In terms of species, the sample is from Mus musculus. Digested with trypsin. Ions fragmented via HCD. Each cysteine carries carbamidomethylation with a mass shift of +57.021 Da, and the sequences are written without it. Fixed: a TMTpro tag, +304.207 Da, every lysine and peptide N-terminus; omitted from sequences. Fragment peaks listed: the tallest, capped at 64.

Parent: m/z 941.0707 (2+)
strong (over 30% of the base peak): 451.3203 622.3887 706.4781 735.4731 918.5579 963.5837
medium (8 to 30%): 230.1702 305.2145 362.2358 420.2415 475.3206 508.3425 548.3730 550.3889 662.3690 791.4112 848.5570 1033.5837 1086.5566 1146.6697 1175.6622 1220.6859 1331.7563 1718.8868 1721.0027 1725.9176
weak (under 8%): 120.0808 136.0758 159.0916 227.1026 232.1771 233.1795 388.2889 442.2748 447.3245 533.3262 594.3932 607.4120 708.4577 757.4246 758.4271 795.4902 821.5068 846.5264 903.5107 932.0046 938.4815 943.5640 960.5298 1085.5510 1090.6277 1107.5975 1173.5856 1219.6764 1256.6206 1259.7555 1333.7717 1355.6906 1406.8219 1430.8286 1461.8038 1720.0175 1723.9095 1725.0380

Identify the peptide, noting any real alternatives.
DIELQGFLIPK (firm)

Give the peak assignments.
451.3203 y_1, 548.3730 y_2, 420.2415 b_1, 533.3262 b_2, 662.3690 b_3, 903.5107 b_5, 960.5298 b_6, 1107.5975 b_7, 1220.6859 b_8, 1333.7717 b_9, 1430.8286 b_10, 120.0808 imm(F), 305.2145 whole tag

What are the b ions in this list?
b1, b2, b3, b5, b6, b7, b8, b9 and b10.